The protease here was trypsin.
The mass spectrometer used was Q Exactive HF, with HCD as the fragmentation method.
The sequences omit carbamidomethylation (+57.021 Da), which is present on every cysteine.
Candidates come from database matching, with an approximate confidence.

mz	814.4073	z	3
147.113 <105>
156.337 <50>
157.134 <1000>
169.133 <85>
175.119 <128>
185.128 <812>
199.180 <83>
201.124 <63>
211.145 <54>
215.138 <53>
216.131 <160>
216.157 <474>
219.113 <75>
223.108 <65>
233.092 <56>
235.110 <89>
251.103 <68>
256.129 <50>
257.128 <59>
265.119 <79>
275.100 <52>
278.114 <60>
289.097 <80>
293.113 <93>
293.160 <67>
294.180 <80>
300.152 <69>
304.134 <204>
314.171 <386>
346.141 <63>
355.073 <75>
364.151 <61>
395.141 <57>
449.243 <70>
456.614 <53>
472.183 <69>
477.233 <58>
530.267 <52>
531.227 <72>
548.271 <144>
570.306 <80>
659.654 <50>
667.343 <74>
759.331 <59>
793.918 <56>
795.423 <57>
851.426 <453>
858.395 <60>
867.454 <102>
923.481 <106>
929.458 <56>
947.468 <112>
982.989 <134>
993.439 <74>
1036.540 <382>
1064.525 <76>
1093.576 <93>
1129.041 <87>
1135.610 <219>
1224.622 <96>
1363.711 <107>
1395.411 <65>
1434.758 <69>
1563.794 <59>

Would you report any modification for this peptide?
No, nothing to report.

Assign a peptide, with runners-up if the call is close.
ALEYACGIEAEVVGKPSPEFFK, 99%

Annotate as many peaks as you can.
mz,ion
147.113,y1
157.134,a2
185.128,b2
265.119,int EY-CO
275.100,int EY-H2O
289.097,int ACG
293.113,int EY
294.180,y2
300.152,int GIE
314.171,b3
346.141,int EYA-H2O
364.151,int EYA
477.233,b4
530.267,b5-H2O
548.271,b5
667.343,y5
851.426,y7
867.454,y16^2+
947.468,y17^2+
982.989,y18^2+
1036.540,y9
1064.525,y19^2+
1129.041,y20^2+
1135.610,y10
1363.711,y12
1434.758,y13
1563.794,y14